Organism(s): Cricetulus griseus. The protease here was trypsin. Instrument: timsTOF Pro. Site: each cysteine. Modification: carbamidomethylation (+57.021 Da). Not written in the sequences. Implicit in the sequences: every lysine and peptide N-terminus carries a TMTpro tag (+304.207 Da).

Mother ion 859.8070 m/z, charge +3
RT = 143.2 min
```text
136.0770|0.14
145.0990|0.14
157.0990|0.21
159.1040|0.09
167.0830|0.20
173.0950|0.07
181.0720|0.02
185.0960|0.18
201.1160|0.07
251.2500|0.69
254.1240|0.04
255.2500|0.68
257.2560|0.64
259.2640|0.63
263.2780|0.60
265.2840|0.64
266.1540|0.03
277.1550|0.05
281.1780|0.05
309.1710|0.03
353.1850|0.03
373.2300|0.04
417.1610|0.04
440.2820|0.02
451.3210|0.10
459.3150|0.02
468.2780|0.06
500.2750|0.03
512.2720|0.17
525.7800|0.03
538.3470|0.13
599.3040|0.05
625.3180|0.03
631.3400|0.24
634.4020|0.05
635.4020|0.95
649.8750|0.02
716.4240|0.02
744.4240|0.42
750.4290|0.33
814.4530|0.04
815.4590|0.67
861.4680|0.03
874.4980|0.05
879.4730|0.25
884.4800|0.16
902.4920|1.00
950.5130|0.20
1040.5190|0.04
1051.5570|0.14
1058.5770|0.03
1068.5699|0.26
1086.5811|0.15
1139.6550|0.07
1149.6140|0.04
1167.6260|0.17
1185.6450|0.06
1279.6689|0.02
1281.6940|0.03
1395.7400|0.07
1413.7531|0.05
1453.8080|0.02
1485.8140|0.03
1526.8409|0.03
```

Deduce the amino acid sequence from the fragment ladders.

With m/z 859.8070 and charge 3+, the precursor has a neutral mass of 2576.399 Da.

The y series goes from the C-terminus, and its starting value is water plus a proton (19.018):
y1 451.3210: +432.3032 = K(+304.21)
y2 538.3470: +87.0260 = S
y3 635.4020: +97.0550 = P
y4 750.4290: +115.0270 = D
y5 879.4730: +129.0440 = E
y6 950.5130: +71.0400 = A
y7 1051.5570: +101.0440 = T
y9 1279.6689: +228.1119 = perhaps D + L/I, or E + V, or M + P (order unknown)
MH+ exceeds the last y ion by 1297.74, corresponding to an open gap

We read the b series from the N-terminus, starting from a proton (1.007):
b1 468.2780: +467.2707 = Y with the terminal +304.21
b2 631.3400: +163.0620 = Y
b3 744.4240: +113.0840 = L/I
b4 815.4590: +71.0350 = A
b5 902.4920: +87.0330 = S
b7 1086.5811: +184.0891 = perhaps P + S (order unknown)
b8 1185.6450: +99.0639 = V
b10 1413.7531: +228.1081 = perhaps D + L/I, or E + V, or M + P (order unknown)
b11 1526.8409: +113.0878 = L/I

The complement of y 1279.6689 lies 113.10 from b 1185.6450: L/I
The complement of y 1279.6689 lies 115.01 from b 1413.7531: D

What the steps support is YYLAS(184.0891 Da)VLDLTAEDPSK; they leave the rest open. L stands for leucine or isoleucine, which have the same mass.

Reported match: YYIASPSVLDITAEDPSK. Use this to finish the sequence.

Gap 184.0891 -> PS (184.085)
Calculated mass 2576.387 Da; observed 2576.399 Da.

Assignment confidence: very strong
Labelled peaks:
902.4920	b5
635.4020	y3
815.4590	b4
744.4240	b3
750.4290	y4
1068.5699	b7-18
879.4730	y5
631.3400	b2
950.5130	y6
1167.6260	b8-18
512.2720	int(PSVLD)
884.4800	b5-18
1086.5811	b7
1051.5570	y7
136.0770	Y immonium
538.3470	y2
451.3210	y1
1395.7400	b10-18
468.2780	b1
1185.6450	b8
1413.7531	b10
277.1550	int(YI)
874.4980	a5
417.1610	int(TAED)
861.4680	y5-18
1058.5770	a7
1526.8409	b11
716.4240	a3
440.2820	a1
1279.6689	y9